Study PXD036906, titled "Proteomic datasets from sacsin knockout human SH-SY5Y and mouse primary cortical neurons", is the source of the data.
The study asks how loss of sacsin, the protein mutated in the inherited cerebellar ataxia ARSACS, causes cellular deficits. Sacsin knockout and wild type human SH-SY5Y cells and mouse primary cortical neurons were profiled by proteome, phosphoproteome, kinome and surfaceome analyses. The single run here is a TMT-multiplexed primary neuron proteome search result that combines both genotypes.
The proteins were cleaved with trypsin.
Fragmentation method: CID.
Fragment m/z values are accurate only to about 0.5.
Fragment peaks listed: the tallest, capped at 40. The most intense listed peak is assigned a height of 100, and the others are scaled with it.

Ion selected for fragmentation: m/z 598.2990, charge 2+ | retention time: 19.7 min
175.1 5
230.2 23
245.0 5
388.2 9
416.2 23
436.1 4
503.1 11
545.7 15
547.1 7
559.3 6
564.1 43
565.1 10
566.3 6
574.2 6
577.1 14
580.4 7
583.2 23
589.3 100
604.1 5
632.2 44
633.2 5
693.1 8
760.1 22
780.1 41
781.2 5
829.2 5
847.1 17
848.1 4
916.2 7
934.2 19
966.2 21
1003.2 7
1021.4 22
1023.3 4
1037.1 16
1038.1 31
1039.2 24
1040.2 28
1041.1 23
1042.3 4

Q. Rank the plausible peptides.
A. [+229.1629]-WSEQSSSR, high

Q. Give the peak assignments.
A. 175.1 (y1+), 436.1 (y4+), 564.1 (y5+), 693.1 (y6+), 780.1 (y7+), 416.2 (b1+), 503.1 (b2+), 632.2 (b3+), 760.1 (b4+), 847.1 (b5+), 934.2 (b6+), 1021.4 (b7+), 245.0 (y2-NH3+), 547.1 (y5-NH3+), 829.2 (b5-H2O+), 916.2 (b6-H2O+), 1003.2 (b7-H2O+), 388.2 (a1+), 604.1 (a3+), 589.3 (parent-H2O++), 565.1 (y5+ isotope), 633.2 (b3+ isotope), 781.2 (y7+ isotope), 848.1 (b5+ isotope)

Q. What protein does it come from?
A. ADP-ribosylation factor GTPase-activating protein 3 (Arfgap3, A0A0R4J0T8), residues 356 to 363.